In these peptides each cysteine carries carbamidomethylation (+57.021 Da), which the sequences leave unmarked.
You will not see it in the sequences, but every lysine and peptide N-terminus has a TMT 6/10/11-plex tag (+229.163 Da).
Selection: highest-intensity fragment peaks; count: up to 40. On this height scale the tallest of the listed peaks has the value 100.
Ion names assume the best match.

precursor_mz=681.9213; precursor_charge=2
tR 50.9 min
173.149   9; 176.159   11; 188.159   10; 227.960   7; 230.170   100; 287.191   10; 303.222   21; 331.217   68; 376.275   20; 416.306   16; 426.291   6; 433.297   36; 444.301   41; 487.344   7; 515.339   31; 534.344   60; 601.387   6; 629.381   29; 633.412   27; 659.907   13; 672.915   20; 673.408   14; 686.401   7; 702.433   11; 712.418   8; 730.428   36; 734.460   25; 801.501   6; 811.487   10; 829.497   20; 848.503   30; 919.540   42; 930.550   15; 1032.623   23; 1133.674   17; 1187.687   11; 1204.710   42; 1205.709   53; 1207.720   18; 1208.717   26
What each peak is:
376.275 y1
433.297 y2
534.344 y3
633.412 y4
734.460 y5
848.503 y6
919.540 y7
1032.623 y8
331.217 b1
444.301 b2
515.339 b3
629.381 b4
730.428 b5
829.497 b6
930.550 b7
426.291 b2-H2O
712.418 b5-H2O
811.487 b6-H2O
303.222 a1
416.306 a2
487.344 a3
601.387 a4
702.433 a5
801.501 a6
672.915 p-H2O 2+
673.408 p-NH3 2+
230.170 intact tag
Top hit: TIANTVTGK
Confidence in the match: confident, 99%
Other possibilities: n/a
Modified residues: only the fixed ones
Intensity explained: 76%
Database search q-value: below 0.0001
Stretches of unproven order: none

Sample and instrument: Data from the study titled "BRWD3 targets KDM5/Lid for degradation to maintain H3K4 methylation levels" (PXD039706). The sample comes from Drosophila melanogaster. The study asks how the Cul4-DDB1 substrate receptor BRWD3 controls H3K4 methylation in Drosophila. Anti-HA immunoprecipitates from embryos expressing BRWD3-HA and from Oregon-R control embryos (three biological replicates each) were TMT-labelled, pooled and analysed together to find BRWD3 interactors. Sample details: material: embryos; time: 18-24 h after egg laying; extract: anti-HA immunoprecipitation; mixed conditions: BRWD3-HA IP and Oregon-R control IP, 3 replicates each. Protease: trypsin. Fragment spectra were generated by HCD and measured on Orbitrap Fusion.